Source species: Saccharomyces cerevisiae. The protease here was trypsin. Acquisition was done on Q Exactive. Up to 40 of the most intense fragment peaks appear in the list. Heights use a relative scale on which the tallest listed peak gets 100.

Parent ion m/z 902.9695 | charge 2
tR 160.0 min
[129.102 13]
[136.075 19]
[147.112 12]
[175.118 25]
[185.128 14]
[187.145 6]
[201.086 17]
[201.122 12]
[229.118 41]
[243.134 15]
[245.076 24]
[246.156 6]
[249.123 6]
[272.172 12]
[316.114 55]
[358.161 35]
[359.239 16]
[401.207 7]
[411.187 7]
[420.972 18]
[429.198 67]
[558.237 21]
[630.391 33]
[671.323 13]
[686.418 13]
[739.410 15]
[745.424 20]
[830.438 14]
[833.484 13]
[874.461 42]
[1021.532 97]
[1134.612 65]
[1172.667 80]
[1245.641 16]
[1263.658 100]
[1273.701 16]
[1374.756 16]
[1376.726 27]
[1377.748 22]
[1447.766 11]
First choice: IDEAIELFEDSAILAR
Confidence: 99%
Mass error: -0.6 ppm; Explained intensity: 71%; Bonds covered: 12 of 15; Source protein: Protein TOM71 (TOM71, P38825); Protein positions: 580-595; Species: Saccharomyces cerevisiae; Stretches of unproven order: I1-D2, S11-I13
Fragment assignments: 175.12 -> y1, 246.16 -> y2, 359.24 -> y3, 630.39 -> y6, 745.42 -> y7, 874.46 -> y8, 1021.53 -> y9, 1134.61 -> y10, 1263.66 -> y11, 1376.73 -> y12, 1447.77 -> y13, 229.12 -> b2, 358.16 -> b3, 429.20 -> b4, 671.32 -> b6, 1245.64 -> y11-H2O, 411.19 -> b4-H2O, 201.12 -> a2, 185.13 -> AI internal, 201.09 -> EA internal, 243.13 -> IE internal, 245.08 -> DE internal, 316.11 -> DEA internal